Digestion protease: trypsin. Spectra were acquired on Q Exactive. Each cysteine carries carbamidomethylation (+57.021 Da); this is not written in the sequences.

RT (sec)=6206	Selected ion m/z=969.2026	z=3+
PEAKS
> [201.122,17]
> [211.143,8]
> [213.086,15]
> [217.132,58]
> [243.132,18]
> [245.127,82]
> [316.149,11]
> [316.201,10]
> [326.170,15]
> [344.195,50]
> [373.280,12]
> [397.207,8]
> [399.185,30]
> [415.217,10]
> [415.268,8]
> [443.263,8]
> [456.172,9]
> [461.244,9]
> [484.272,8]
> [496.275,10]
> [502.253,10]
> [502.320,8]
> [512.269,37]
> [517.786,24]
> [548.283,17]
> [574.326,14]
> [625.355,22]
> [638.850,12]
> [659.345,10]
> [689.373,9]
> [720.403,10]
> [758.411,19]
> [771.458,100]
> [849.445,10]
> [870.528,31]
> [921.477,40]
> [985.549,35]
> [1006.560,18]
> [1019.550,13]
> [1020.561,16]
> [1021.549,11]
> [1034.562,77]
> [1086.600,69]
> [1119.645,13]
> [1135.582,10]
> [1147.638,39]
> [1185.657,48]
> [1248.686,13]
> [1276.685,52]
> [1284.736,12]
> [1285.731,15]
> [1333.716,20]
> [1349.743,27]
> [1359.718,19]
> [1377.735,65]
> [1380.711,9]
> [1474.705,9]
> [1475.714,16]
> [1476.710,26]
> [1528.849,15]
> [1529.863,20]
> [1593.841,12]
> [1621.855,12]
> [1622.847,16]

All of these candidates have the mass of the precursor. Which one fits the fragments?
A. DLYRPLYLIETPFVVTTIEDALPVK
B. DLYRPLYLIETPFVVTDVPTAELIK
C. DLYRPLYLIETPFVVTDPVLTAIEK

It is B, DLYRPLYLIETPFVVTDVPTAELIK. How many b and y ions match? 18 for A, 22 for B and 19 for C.

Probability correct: 0.99
Marked peaks:
- y7+, 771.458
- int PF, 245.127
- b8+, 1034.562
- y10+, 1086.600
- b11+, 1377.735
- int PF-CO, 217.132
- b10+, 1276.685
- int PFV, 344.195
- y11+, 1185.657
- b7+, 921.477
- b9+, 1147.638
- int PTAEL, 512.269
- y9+, 985.549
- y8+, 870.528
- int PTAE, 399.185
- a11+, 1349.743
- b8++, 517.786
- int PTAELI, 625.355
- y14+ isotope, 1529.863
- b6+, 758.411
- b11-H2O+, 1359.718
- int IE, 243.132
- a2+, 201.122
- b4+, 548.283
- b13+ isotope, 1622.847
- y14+, 1528.849
- y12+ isotope, 1285.731
- b9++, 574.326
- a9+, 1119.645
- y22-H2O++, 1248.686
- b10++, 638.850
- y12+, 1284.736
- b13+, 1621.855
- y3+, 373.280
- int VTD, 316.149
- int VVTD, 415.217
- b7++, 461.244
- b11++, 689.373
- int PFVV, 443.263
- int PL, 211.143
- y9-H2O++, 484.272
- y4+, 502.320
Likely also present: AKPADLVIM(+15.99)DILMPDQDGLESIMTLR, charge 3, m/z 967.83; its peaks: y6+ 720.403, y7+ 849.445, y9+ 1019.550, y13+ 1474.705